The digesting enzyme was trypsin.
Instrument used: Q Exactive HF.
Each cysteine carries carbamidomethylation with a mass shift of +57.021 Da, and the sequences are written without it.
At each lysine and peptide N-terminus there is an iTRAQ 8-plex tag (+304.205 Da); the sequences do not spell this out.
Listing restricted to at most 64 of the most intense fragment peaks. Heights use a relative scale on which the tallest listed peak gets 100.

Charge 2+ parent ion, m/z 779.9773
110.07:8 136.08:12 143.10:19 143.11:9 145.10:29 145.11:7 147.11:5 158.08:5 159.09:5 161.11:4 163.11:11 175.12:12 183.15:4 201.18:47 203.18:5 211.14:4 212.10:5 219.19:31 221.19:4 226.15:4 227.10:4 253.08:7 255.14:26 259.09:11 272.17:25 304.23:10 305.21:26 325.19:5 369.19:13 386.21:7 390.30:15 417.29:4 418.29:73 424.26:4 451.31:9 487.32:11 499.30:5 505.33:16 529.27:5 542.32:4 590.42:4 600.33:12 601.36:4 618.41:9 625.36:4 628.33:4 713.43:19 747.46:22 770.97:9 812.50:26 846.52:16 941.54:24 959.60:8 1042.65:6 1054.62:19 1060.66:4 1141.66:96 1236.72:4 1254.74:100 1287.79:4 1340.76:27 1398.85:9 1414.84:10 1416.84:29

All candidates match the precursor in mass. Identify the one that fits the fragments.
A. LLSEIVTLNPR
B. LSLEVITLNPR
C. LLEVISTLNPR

Choice B, LSLEVITLNPR. The counts of b and y ions that match are 13 for A, 17 for B and 9 for C.

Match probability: 0.99
Peak identities: y1 = 175.12, y2 = 272.17, y3 = 386.21, y4 = 499.30, y6 = 713.43, y7 = 812.50, y8 = 941.54, y9 = 1054.62, y10 = 1141.66, b1 = 418.29, b2 = 505.33, b3 = 618.41, b4 = 747.46, b5 = 846.52, b6 = 959.60, b7 = 1060.66, b9 = 1287.79, y2-17 = 255.14, y3-17 = 369.19, b2-18 = 487.32, b7-18 = 1042.65, a1 = 390.30, a3 = 590.42, precursor-18^2+ = 770.97, internal NP = 212.10, internal LNP = 325.19